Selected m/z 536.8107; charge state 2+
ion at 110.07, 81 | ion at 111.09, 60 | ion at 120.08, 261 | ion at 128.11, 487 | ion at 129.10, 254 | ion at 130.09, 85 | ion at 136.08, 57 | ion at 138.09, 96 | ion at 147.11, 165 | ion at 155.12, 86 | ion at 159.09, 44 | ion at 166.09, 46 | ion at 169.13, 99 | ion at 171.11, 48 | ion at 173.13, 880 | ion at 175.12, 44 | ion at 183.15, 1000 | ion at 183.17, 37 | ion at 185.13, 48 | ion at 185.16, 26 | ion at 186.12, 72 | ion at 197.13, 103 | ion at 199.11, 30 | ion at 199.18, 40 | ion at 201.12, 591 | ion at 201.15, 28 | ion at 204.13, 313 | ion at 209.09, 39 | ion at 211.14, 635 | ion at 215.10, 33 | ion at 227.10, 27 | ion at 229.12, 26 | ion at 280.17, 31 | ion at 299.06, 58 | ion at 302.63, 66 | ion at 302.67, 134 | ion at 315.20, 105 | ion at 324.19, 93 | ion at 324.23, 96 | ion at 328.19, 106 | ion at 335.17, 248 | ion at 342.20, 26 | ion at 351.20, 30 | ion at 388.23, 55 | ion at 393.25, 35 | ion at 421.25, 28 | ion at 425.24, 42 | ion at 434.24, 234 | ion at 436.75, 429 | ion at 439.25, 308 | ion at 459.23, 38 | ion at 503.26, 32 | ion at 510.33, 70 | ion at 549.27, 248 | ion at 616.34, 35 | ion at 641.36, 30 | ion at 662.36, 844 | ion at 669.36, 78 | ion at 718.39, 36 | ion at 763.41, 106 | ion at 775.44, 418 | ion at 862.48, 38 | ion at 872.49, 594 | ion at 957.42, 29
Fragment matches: 147.11 is y1 +K; 204.13 is y2 +G; 335.17 is y3 +M; 434.24 is y4 +V; 549.27 is y5 +D; 662.36 is y6 +L; 775.44 is y7 +L; 872.49 is y8 +P; 436.75 is y8^2+; 201.12 is b2 +VT; 129.10 is y1-18; 130.09 is y1-17; 186.12 is y2-18; 280.17 is b3-18; 393.25 is b4-18; 173.13 is a2; 171.11 is internal-TP-28; 183.15 is internal-PL-28; 199.11 is internal-TP; 211.14 is internal-PL; 215.10 is internal-DV; 229.12 is internal-LD; 324.23 is internal-PLL; 328.19 is internal-LDV; 342.20 is internal-LLD; 439.25 is internal-PLLD; 459.23 is internal-LDVM
Matches:
1) VTPLLDVMGK | 99%
PTMs: none
Formula: C48H85N11O14S
Calculated mass: 1071.5998 Da
Precursor error: +6.5 ppm
Intensity explained: 74%
Backbone bonds with an ion: 8 of 9
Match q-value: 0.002
Protein's organism: Brachypodium distachyon
Observed mass: 1071.607 Da
Residues the ladder does not order: V1-T2

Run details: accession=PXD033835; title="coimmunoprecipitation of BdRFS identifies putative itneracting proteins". Organism(s): Brachypodium distachyon. Experimental condition: material: leaf; health: healthy; extract: co-immunoprecipitation eluate, in-gel trypsin digest. Proteins were subjected to digestion with trypsin. Mass spectrometer Q Exactive HF, fragmentation HCD.